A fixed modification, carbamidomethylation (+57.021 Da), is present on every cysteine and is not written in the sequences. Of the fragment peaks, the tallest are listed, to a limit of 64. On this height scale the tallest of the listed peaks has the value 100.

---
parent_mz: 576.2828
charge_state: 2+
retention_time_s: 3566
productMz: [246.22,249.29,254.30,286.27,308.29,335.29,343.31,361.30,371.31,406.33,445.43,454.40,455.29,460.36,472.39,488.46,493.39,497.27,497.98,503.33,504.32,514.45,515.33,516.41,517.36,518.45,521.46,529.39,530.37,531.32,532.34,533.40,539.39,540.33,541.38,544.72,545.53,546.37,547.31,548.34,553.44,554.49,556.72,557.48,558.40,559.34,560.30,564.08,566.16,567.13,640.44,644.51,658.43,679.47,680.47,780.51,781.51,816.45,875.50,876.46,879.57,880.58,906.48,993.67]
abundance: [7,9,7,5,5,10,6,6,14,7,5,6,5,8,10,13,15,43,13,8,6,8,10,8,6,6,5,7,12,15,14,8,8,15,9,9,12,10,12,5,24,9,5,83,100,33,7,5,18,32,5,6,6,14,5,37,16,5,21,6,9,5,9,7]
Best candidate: SASN[+0.9840]M[+15.9949]AIVDVK (0.60); something unlisted (0.40)
Peaks accounted for: 497.27 y9²⁺ | 567.13 prec-H2O²⁺ | 906.48 y8 or b9 | 460.36 y4 | 993.67 y9 | 644.51 y6

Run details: The sample is from Homo sapiens. The peptides come from proteins digested with trypsin. These are CID spectra. Fragment m/z values are accurate only to about 0.5.